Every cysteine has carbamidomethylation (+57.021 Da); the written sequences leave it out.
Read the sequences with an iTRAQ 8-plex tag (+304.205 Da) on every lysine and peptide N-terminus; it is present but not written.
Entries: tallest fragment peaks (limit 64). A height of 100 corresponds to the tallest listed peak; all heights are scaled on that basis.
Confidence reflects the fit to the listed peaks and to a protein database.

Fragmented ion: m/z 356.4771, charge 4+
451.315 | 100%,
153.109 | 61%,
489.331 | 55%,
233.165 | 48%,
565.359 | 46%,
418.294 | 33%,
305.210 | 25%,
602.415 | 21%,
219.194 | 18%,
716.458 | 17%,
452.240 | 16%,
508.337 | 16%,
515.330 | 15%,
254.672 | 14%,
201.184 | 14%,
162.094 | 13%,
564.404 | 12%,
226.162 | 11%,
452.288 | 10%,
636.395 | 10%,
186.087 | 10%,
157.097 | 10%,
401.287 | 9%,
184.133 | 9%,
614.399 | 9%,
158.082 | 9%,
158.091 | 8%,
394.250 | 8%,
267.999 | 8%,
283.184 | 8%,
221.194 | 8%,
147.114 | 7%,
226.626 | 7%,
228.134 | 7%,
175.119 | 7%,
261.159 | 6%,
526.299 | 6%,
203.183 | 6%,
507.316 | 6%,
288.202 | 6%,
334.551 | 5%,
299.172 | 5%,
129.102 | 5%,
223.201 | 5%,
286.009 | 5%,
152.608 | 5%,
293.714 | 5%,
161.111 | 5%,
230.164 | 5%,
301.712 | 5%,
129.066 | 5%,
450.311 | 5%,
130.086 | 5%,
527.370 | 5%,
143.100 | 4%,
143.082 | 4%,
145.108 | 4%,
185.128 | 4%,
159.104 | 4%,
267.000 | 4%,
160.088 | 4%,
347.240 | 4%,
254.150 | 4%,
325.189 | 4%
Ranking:
- LALNAAGGK | 0.99
Calculated monoisotopic mass: 1421.8816 Da | Precursor error: -1.6 ppm | Intensity explained: 49% | Bonds covered: 8 of 8 | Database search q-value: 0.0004 | Organism: Phaeodactylum tricornutum | Measured neutral mass: 1421.879 Da
Explained peaks: 129.07 (int AG), 143.08 (int AA), 158.09 (int NA-CO), 185.13 (int AL), 186.09 (int NA), 226.16 (y1 2+), 228.13 (int LN), 254.67 (y2 2+), 283.18 (y3 2+), 299.17 (int ALN), 305.21 (tag ion), 418.29 (b1), 451.32 (y1), 489.33 (b2), 508.34 (y2), 565.36 (y3), 602.42 (b3), 636.40 (y4), 716.46 (b4)

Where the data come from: Species of origin: Phaeodactylum tricornutum. The diatom Phaeodactylum tricornutum was grown under varying iron levels over a diel cycle, or under short-term nitrogen changes with different nitrogen sources. The proteome and phosphoproteome were profiled with iTRAQ labelling to find phosphorylation changes tied to nutrient status. Sample conditions: material: cells. Digest: trypsin. Spectra were acquired on LTQ Orbitrap Velos.